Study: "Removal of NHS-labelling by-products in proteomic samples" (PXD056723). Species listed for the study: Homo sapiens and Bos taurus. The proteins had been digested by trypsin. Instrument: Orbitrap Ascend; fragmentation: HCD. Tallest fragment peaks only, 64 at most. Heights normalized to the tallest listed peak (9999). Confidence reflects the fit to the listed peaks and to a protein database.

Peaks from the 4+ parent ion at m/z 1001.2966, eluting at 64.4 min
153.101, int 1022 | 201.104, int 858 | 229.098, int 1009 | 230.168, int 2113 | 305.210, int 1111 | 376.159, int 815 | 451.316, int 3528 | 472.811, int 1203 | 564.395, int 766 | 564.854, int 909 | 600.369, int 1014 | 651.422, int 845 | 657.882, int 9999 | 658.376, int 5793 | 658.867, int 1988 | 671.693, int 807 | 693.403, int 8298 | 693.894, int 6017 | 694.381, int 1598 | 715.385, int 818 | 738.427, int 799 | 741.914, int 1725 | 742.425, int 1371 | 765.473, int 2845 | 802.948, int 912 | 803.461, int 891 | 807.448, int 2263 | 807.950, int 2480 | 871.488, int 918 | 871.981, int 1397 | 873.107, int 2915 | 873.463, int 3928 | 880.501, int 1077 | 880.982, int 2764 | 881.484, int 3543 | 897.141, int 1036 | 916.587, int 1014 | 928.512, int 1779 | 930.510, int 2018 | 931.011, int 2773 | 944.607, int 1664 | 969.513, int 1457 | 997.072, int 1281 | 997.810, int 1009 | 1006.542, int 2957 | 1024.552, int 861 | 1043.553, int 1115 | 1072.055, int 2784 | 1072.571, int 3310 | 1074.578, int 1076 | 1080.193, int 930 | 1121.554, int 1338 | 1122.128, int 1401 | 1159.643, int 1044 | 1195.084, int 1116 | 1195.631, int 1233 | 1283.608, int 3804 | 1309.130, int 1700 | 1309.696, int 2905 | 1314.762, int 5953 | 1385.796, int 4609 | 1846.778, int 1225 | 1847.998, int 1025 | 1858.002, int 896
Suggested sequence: (tmtpro)-RVIISAPSADAPMFVMGVNHEK(tmtpro)YDNSLK(tmtpro)
Reliability: 99%
Modifications: a TMTpro tag on the N-terminus, a TMTpro tag on K22 and a TMTpro tag on K28 | Elemental formula: C160[13C]21H292N40[15N]6O50S2 | Calculated monoisotopic mass: 4001.1688 Da | Mass error: -2.9 ppm | Share of listed intensity explained: 60% | Backbone bonds with an ion: 21 of 27 | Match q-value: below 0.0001 | From protein: Glyceraldehyde-3-phosphate dehydrogenase (GAPDH, P04406) | Observed mass: 4001.157 Da
Assignments:
PM-28 internal: 201.104
PM internal: 229.098
tag ion: 305.210
y1: 451.316
b6^2: 472.811
y2: 564.395
b8^2: 564.854
b9^2: 600.369
y3: 651.422
b10^2: 657.882
b11^2: 693.403
y7^2: 738.427
b12^2: 741.914
y4: 765.473
y8^2: 802.948
b13^2: 807.448
b13^2 isotope: 807.950
y9^2: 871.488
b14-18^2: 871.981
y17^3: 873.107
y5: 880.501
b14^2: 880.982
b14^2 isotope: 881.484
y10^2: 928.512
b15^2: 930.510
b15^2 isotope: 931.011
b6: 944.607
y11-17^2: 969.513
y12^2: 1006.542
b17^2: 1024.552
y6: 1043.553
y13^2: 1072.055
b10: 1314.762
b11: 1385.796